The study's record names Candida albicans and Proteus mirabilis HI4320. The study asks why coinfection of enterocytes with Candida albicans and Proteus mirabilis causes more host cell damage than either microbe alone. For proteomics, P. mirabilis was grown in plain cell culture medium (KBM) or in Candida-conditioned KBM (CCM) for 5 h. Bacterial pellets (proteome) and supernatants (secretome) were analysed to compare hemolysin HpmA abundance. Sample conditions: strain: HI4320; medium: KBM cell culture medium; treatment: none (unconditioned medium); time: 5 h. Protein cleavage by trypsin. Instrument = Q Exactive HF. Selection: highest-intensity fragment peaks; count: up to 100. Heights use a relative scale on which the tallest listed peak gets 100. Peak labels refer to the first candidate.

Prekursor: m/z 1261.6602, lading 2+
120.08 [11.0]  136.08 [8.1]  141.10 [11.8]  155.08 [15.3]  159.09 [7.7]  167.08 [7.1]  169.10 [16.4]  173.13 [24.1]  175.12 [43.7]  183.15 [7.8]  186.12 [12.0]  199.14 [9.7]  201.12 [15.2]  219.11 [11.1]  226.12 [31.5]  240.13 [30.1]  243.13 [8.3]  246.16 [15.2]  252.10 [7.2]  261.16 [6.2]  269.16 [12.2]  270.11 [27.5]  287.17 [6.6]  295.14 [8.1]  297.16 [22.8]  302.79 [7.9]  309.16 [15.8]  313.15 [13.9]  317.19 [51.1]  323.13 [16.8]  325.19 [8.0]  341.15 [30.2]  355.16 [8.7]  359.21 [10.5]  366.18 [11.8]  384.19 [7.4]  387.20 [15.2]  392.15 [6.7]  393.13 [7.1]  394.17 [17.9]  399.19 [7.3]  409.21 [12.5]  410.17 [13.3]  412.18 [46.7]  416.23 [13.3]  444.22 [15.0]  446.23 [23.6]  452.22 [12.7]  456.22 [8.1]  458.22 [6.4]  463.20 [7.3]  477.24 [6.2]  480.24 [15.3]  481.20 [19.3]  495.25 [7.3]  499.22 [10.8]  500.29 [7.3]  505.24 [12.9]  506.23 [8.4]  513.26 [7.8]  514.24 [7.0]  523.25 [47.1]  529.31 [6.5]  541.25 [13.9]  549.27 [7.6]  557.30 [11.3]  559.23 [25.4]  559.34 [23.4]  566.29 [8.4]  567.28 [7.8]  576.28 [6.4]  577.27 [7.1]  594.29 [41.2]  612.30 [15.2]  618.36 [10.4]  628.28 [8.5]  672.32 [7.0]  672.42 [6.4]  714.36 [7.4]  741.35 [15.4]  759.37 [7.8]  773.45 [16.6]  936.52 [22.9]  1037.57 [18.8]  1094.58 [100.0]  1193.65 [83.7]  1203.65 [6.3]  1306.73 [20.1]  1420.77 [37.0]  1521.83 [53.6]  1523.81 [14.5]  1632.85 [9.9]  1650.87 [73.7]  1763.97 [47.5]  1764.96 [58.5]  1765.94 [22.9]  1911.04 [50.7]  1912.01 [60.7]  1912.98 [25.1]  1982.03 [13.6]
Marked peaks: 175.12 is y1 +R | 246.16 is y2 +A | 317.19 is y3 +A | 446.23 is y4 +E | 773.45 is y7 +TLL | 936.52 is y8 +Y | 1037.57 is y9 +T | 1094.58 is y10 +G | 1193.65 is y11 +V | 1306.73 is y12 +I | 1420.77 is y13 +N | 1521.83 is y14 +T | 1650.87 is y15 +E | 1763.97 is y16 +I | 201.12 is b2 +SI | 612.30 is b7 | 759.37 is b8 +F | 1632.85 is y15-H2O | 355.16 is b4-H2O | 452.22 is b5-H2O | 523.25 is b6-H2O | 594.29 is b7-H2O | 741.35 is b8-H2O | 173.13 is a2 | 141.10 is PA-CO internal | 155.08 is GP internal | 169.10 is PA internal | 219.11 is AF internal | 226.12 is GPA internal | 240.13 is PAA internal | 243.13 is IE internal | 261.16 is FI internal | 270.11 is DGP internal | 297.16 is GPAA internal | 341.15 is DGPA internal | 387.20 is PAAF internal | 458.22 is IETN internal | 120.08 is Imm-F | 136.08 is Imm-Y | 1764.96 is y16 M+1
Putative peptide: SIDGPAAFIETNIVGTYTLLEAAR, 99%
Modified residues: none | Elemental formula: C113H180N28O37 | Explained intensity: 59% | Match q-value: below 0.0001 | Order taken from the database: S1-I2, D3-A7, T18-L20